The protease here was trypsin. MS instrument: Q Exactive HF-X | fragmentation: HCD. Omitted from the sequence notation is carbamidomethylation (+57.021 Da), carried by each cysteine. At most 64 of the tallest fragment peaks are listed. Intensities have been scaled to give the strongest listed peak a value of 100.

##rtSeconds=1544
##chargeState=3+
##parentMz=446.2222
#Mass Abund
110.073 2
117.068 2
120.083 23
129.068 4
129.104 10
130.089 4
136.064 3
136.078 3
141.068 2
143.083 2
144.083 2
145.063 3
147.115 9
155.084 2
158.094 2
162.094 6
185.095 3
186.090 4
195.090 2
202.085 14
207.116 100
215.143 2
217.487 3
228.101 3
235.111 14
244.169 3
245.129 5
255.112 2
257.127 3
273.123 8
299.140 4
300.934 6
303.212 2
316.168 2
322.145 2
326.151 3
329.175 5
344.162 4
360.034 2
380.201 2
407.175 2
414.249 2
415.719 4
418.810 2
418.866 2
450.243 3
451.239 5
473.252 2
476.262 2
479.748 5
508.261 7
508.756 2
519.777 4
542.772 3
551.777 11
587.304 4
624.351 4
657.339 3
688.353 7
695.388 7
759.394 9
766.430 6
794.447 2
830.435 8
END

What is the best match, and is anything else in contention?
1. SFSGGAAATHM[Oxidation]GVK - 99%

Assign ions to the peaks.
y1 = 147.115 | y4 = 450.243 | y5 = 587.304 | y6 = 688.353 | y7 = 759.394 | y7²⁺ = 380.201 | y8 = 830.435 | y8²⁺ = 415.719 | y9²⁺ = 451.239 | y10²⁺ = 479.748 | y11²⁺ = 508.261 | y12²⁺ = 551.777 | b2 = 235.111 | b3 = 322.145 | y1-H2O = 129.104 | y1-NH3 = 130.089 | y8-CH4SO = 766.430 | y11-CH4SO²⁺ = 476.262 | y12-CH4SO²⁺ = 519.777 | y12-H2O²⁺ = 542.772 | a2 = 207.116 | SG-CO internal = 117.068 | GA internal = 129.068 | AA internal = 143.083 | SG internal = 145.063 | GGA internal = 186.090 | SGG internal = 202.085 | GGAA internal = 257.127 | SGGA internal = 273.123 | Imm-H = 110.073 | Imm-F = 120.083

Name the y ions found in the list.
y1, y4, y5, y6, y7, y8, y9, y10, y11 and y12.

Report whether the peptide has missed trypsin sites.
Zero missed sites.

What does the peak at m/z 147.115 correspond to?
At m/z 147.115 the ion is y1, which denotes the last residue (K), charge 1+.